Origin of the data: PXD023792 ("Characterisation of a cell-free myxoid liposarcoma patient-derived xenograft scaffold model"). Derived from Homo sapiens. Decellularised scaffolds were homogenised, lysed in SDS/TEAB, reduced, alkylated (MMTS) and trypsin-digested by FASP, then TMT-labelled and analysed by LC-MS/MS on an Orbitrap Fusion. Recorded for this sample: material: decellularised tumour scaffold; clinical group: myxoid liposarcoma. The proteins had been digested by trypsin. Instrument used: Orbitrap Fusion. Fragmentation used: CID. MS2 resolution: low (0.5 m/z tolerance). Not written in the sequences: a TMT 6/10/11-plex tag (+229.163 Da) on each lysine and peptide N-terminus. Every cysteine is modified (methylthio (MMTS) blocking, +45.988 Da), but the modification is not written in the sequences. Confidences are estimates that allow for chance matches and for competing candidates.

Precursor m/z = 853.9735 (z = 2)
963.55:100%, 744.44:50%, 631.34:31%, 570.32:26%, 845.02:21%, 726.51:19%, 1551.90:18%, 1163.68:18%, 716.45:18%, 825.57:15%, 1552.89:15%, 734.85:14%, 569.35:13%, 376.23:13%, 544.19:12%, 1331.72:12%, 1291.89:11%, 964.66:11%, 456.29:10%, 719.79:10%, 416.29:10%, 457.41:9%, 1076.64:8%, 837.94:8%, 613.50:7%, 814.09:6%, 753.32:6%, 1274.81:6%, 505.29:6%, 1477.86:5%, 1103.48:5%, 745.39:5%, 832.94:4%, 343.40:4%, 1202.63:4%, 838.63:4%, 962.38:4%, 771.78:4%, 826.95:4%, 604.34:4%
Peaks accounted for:
- 376.23: y(1)
- 416.29: b(1)
- 505.29: y(2)
- 544.19: b(2)
- 604.34: y(3)
- 613.50: b(3)-18
- 631.34: b(3)
- 716.45: a(4)
- 726.51: b(4)-18
- 744.44: b(4)
- 745.39: b(4) isotope
- 753.32: y(4)
- 845.02: p-18(2+)
- 963.55: y(6)
- 964.66: y(6) isotope
- 1076.64: y(7)
- 1103.48: b(7)
- 1163.68: y(8)
- 1202.63: b(8)
- 1274.81: y(9)-17
- 1291.89: y(9)
- 1331.72: b(9)
Putative peptide: WQSIPLCVEK
ID confidence: very high
Runners-up: -
PTMs: only the fixed ones; Monoisotopic mass: 1705.9301 Da; Matched intensity: 68%; Cleavages seen: 8 of 9; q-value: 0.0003; Species: Homo sapiens; Observed mass: 1705.932 Da